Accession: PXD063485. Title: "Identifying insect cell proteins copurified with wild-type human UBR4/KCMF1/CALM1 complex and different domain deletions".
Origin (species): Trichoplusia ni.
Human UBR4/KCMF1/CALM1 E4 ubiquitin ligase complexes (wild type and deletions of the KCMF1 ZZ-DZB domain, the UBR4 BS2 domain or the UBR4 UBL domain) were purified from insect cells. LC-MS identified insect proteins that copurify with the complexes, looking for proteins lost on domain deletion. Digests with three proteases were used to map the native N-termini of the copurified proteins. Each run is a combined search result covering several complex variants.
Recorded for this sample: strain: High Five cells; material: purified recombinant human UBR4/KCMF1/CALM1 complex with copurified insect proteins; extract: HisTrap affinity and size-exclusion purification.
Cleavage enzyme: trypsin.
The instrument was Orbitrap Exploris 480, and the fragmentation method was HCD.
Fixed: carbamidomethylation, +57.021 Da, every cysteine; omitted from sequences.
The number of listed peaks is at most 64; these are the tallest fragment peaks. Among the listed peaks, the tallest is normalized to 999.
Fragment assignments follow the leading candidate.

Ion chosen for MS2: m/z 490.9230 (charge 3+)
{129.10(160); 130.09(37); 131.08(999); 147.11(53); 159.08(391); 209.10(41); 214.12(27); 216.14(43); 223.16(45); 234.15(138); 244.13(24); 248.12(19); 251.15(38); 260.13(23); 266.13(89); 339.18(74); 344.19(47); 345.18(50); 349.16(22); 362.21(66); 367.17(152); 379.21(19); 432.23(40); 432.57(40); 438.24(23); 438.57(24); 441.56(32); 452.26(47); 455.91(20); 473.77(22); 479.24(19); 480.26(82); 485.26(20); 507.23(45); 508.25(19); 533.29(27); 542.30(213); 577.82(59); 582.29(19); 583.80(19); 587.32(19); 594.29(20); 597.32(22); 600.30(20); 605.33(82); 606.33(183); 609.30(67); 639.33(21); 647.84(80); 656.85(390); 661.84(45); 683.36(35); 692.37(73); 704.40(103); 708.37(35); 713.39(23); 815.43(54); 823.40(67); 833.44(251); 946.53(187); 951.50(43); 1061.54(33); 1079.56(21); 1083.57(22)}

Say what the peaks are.
129.10 -> y1-H2O+ | 130.09 -> y1-NH3+ | 131.08 -> a2+ | 147.11 -> y1+ | 159.08 -> b2+ | 209.10 -> AH internal | 216.14 -> y2-H2O+ | 223.16 -> HI-CO internal | 234.15 -> y2+ | 244.13 -> DK internal | 251.15 -> HI internal | 260.13 -> b3+ | 266.13 -> GAH internal | 344.19 -> y3-H2O+ | 345.18 -> y3-NH3+ | 362.21 -> y3+ | 367.17 -> TGAH internal | 379.21 -> GAHI internal | 473.77 -> y8++ | 507.23 -> b6-H2O+ | 533.29 -> y9-H2O++ | 542.30 -> y9++ | 577.82 -> y10++ | 587.32 -> y5-H2O+ | 597.32 -> y11-H2O++ | 605.33 -> y5+ | 606.33 -> y11++ | 647.84 -> y12-H2O++ | 656.85 -> y12++ | 683.36 -> y13-H2O++ | 692.37 -> y13++ | 704.40 -> y6+ | 815.43 -> y7-H2O+ | 833.44 -> y7+ | 946.53 -> y8+

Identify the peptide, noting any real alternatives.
{"SATGAHIEVDKQSK": 0.99}

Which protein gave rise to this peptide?
Ankyrin repeat domain-containing protein 17 isoform X1 (LOC113496677, A0A7E5VUF2), residues 1936 to 1949.

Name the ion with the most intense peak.
For m/z 131.08, the assignment is a2+: the first 2 residues (SA), charge 1+, minus CO.